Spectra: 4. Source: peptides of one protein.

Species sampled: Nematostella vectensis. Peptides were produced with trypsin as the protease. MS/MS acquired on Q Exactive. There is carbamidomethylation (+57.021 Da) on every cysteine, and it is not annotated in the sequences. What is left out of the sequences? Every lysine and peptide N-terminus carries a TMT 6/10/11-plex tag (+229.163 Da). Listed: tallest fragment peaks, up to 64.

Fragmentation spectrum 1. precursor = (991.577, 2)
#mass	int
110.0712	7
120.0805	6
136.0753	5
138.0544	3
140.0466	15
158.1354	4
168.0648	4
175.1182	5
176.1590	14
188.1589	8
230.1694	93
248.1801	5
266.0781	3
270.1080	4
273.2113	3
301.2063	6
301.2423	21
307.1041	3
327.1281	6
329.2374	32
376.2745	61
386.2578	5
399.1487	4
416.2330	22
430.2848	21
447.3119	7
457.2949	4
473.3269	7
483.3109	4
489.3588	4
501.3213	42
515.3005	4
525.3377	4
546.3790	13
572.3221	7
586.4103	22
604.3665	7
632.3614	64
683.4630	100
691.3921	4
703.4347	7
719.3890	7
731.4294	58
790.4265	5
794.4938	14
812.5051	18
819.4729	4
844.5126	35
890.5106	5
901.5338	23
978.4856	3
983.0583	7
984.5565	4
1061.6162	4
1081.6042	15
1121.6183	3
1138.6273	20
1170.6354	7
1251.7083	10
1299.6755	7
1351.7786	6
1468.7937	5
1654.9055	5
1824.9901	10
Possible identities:
  VTAMVLGPGDEPPIK (almost certain)
Fragment assignments: 230.1694 cleaved tag; 270.1080 int(PGD); 301.2423 a1; 327.1281 int(GPGD); 329.2374 b1; 376.2745 y1; 399.1487 int(PGDE); 430.2848 b2; 473.3269 a3; 483.3109 b3-H2O; 489.3588 y2; 501.3213 b3; 586.4103 y3; 604.3665 a4; 632.3614 b4; 683.4630 y4; 703.4347 a5; 731.4294 b5; 794.4938 y5-H2O; 812.5051 y5; 844.5126 b6; 901.5338 b7; 983.0583 parent-NH3^2+; 984.5565 y7; 1081.6042 y8; 1138.6273 y9; 1170.6354 b10; 1251.7083 y10; 1299.6755 b11

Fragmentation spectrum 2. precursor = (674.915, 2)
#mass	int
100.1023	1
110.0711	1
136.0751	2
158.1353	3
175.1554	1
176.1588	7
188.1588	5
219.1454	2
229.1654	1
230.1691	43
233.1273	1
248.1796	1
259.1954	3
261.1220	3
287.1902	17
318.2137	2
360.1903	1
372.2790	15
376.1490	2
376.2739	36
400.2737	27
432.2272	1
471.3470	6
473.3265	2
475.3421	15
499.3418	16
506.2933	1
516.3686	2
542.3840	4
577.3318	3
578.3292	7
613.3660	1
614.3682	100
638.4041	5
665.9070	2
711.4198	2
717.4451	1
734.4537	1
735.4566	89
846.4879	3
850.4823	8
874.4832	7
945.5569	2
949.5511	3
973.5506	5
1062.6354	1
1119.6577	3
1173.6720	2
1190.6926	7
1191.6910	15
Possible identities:
  GLVDPYVK (almost certain)
Fragment assignments: 136.0751 Imm-Y; 230.1691 cleaved tag; 233.1273 int(PY-CO); 259.1954 a1; 261.1220 int(PY); 287.1902 b1; 360.1903 int(PYV); 372.2790 a2; 376.1490 int(DPY); 376.2739 y1; 400.2737 b2; 471.3470 a3; 475.3421 y2; 499.3418 b3; 614.3682 b4; 638.4041 y3; 665.9070 parent-H2O^2+; 711.4198 b5; 717.4451 y4-H2O; 735.4566 y4; 846.4879 a6; 850.4823 y5; 874.4832 b6; 945.5569 a7; 949.5511 y6; 973.5506 b7; 1062.6354 y7

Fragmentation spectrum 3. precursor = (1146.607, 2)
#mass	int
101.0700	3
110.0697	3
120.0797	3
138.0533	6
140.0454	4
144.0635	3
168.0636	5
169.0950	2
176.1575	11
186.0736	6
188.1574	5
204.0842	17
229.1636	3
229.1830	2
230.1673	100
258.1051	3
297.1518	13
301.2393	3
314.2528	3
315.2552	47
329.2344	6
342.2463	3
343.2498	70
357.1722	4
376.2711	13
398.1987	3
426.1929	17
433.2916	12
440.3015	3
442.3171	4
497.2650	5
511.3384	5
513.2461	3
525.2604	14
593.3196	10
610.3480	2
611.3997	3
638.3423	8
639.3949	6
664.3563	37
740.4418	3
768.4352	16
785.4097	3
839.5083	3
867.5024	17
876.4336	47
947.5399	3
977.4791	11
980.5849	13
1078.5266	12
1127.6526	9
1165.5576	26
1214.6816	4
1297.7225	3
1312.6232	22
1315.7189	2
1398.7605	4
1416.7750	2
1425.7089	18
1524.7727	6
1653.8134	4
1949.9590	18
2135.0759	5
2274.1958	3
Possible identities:
  IPAQEVLFSTTPDACGK (highly likely)
Fragment assignments: 101.0700 Imm-Q; 120.0797 Imm-F; 169.0950 int(PA); 230.1673 cleaved tag; 258.1051 int(QE); 297.1518 int(PAQ); 315.2552 a1; 343.2498 b1; 357.1722 int(QEV); 376.2711 y1; 426.1929 int(PAQE); 433.2916 y2; 440.3015 b2; 511.3384 b3; 525.2604 int(PAQEV); 593.3196 y3; 611.3997 a4; 638.3423 int(PAQEVL); 639.3949 b4; 664.3563 y4; 740.4418 a5; 768.4352 b5; 839.5083 a6; 867.5024 b6; 876.4336 y6; 977.4791 y7; 980.5849 b7; 1078.5266 y8; 1127.6526 b8; 1165.5576 y9; 1214.6816 b9; 1297.7225 b10-H2O; 1312.6232 y10; 1315.7189 b10; 1398.7605 b11-H2O; 1416.7750 b11; 1425.7089 y11; 1524.7727 y12; 1653.8134 y13; 1949.9590 y16

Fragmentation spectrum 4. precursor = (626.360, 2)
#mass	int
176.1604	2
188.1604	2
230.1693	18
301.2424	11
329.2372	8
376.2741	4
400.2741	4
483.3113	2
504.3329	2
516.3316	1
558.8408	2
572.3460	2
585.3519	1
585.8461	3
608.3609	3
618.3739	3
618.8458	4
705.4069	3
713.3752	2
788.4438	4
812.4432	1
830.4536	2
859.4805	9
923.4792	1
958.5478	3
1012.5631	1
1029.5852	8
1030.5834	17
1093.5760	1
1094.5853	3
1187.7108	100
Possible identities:
  VAM(+15.99)SNQK (almost certain)
Fragment assignments: 230.1693 cleaved tag; 301.2424 a1; 329.2372 b1; 376.2741 y1; 400.2741 b2; 483.3113 b3-CH4SO; 504.3329 y2; 618.3739 y3; 705.4069 y4; 788.4438 y5-CH4SO; 812.4432 b6-CH4SO; 859.4805 y6-CH4SO; 923.4792 y6

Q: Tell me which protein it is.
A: C2 domain-containing protein (NEMVEDRAFT_v1g98802, A7RZG6).